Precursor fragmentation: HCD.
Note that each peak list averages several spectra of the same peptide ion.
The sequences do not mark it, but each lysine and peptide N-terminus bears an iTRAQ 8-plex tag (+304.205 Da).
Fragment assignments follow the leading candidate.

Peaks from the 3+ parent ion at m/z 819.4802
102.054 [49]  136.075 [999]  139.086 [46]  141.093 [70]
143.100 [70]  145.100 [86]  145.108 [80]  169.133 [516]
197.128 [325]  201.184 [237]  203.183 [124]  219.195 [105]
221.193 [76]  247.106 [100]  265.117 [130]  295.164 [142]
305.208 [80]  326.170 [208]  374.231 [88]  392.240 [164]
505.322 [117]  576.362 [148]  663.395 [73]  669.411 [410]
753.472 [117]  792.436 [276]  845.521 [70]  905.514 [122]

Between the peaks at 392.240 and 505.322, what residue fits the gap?
Gap 113.082: leucine or isoleucine (L/I), residue mass 113.084.

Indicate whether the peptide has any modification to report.
Modifications to report: none.

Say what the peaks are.
102.05 E immonium; 136.08 Y immonium; 169.13 internal PV-CO; 197.13 internal PV; 295.16 y2; 305.21 whole tag; 326.17 internal PVE; 392.24 b1; 505.32 b2; 576.36 b3; 663.40 b4; 669.41 b7^2; 792.44 b5; 845.52 b11^2; 905.51 b6

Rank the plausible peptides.
SLASEIKPVVGFPVEYL
Match confidence: 99%

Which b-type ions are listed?
b1, b2, b3, b4, b5, b6, b7 and b11.